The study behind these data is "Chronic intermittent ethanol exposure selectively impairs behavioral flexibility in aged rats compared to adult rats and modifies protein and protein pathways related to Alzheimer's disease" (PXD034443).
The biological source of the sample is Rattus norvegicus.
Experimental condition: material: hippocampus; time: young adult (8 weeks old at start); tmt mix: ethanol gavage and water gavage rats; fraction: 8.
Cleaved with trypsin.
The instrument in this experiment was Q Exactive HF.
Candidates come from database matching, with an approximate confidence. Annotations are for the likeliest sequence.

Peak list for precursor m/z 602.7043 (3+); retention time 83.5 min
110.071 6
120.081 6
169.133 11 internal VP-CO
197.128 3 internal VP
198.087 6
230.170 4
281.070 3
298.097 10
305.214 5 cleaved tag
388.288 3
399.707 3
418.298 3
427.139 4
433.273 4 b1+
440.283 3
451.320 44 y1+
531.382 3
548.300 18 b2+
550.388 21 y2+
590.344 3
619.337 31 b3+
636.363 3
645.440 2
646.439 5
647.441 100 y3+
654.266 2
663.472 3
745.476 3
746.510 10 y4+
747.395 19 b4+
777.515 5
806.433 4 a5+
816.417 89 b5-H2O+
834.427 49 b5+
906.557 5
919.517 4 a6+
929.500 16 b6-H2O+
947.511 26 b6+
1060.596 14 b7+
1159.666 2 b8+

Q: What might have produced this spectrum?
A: (+304.21)-QDAQSLLVPVK(+304.21) (near certain, 99%)

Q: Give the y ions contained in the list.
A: y1, y2, y3 and y4.

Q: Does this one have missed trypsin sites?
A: Missed cleavages: none.

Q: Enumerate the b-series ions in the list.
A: b1, b2, b3, b4, b5, b6, b7 and b8.